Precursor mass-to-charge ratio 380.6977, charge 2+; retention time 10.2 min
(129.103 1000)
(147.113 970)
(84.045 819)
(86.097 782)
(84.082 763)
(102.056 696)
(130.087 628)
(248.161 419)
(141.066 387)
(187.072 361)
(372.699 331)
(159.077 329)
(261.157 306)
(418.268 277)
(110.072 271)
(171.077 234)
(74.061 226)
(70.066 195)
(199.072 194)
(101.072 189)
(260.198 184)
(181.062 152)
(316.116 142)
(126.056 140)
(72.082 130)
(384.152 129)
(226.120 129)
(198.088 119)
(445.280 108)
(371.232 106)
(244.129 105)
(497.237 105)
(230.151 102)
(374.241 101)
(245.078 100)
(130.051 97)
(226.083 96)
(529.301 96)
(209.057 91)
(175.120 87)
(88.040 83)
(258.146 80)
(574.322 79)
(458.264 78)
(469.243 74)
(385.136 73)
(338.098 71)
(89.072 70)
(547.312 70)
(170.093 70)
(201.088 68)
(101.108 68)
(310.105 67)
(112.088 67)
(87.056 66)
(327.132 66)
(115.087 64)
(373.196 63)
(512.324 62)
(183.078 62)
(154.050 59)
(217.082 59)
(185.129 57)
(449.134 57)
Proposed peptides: {"ADEALNK": "highly likely, 90%"}
Chemical formula: C31H53N9O13; Theoretical neutral mass: 759.3763 Da; Error: +6.0 ppm; Intensity explained: 56%; Backbone bonds with an ion: 5 of 6; Organism: Homo sapiens
Fragment ions:
84.05,imm(E-H2O)
84.08,imm(K-NH3)
86.10,imm(L/I)
87.06,imm(N)
88.04,imm(D)
101.11,imm(K)
102.06,imm(E)
129.10,y1-H2O+
130.09,y1-NH3+
147.11,y1+
159.08,a2+
187.07,b2+
244.13,y2-NH3+
261.16,y2+
316.12,b3+
374.24,y3+
445.28,y4+
574.32,y5+

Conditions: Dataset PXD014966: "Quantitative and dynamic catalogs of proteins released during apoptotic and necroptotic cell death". Organism(s): Homo sapiens. Conditions of this sample: time: 1 h; method: label-free. Proteolytic enzyme: trypsin. Method used for fragmentation: HCD.